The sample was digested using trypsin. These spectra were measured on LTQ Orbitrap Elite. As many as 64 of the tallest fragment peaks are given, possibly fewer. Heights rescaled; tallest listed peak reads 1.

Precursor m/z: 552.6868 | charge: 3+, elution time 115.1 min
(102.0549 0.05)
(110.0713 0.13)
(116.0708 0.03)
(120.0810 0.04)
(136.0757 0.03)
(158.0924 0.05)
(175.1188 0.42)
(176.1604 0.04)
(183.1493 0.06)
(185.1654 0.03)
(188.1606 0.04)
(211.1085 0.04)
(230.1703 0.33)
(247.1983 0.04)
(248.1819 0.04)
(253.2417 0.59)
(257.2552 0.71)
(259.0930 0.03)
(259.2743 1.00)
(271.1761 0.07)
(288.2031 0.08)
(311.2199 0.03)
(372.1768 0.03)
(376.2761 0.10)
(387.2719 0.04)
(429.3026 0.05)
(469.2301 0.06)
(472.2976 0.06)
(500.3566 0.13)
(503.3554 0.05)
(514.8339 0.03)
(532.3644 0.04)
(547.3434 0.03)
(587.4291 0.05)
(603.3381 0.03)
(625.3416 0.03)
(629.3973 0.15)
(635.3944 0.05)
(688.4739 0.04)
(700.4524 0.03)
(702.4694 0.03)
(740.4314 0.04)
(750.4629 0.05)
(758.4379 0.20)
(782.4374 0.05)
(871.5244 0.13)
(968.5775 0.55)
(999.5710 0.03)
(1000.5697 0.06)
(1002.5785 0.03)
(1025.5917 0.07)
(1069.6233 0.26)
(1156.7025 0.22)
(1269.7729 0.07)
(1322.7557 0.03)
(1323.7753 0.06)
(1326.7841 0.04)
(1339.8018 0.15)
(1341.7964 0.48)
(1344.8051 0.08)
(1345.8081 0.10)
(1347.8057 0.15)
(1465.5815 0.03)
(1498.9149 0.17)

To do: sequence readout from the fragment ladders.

Precursor m/z 552.6868, charge 3+, neutral mass 1655.039 Da.

y series, reading in from the C-terminus, initial value water plus a proton (19.018):
y1 175.1188: +156.1010 = R
y2 288.2031: +113.0843 = L/I
y3 387.2719: +99.0688 = V
y4 500.3566: +113.0847 = L/I
y5 629.3973: +129.0407 = E
y6 758.4379: +129.0406 = E
y7 871.5244: +113.0865 = L/I
y8 968.5775: +97.0531 = P
y9 1069.6233: +101.0458 = T
From the final y ion to the full peptide (MH+): 586.42 = K(+229.16) with the terminal +229.16

b-ion series, N-terminus onward, starting at 1.007 (a proton):
b1 587.4291: +586.4218 = K(+229.16) with the terminal +229.16
b2 688.4739: +101.0448 = T
b ion 1156.7025: +468.2286 = unidentified residues
b ion 1269.7729: +113.0704 = L/I
Remaining mass between the last b ion and MH+ - H2O: 368.26 = unidentified residues

Matched peptide: [+229.1629]-K[+229.1629]TPIEEIVIR. Calculated mass: 1655.039 Da. The ladders do not distinguish L from I.

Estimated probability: 0.99
Annotated peaks:
- 175.1188: y(1)
- 288.2031: y(2)
- 387.2719: y(3)
- 500.3566: y(4)
- 629.3973: y(5)
- 758.4379: y(6)
- 871.5244: y(7)
- 968.5775: y(8)
- 1069.6233: y(9)
- 587.4291: b(1)
- 688.4739: b(2)
- 1156.7025: b(6)
- 1269.7729: b(7)
- 635.3944: b(7)²⁺
- 158.0924: y(1)-NH3
- 271.1761: y(2)-NH3
- 740.4314: y(6)-H2O
- 372.1768: int IEE
- 469.2301: int PIEE
- 102.0549: immonium E
- 230.1703: tag ion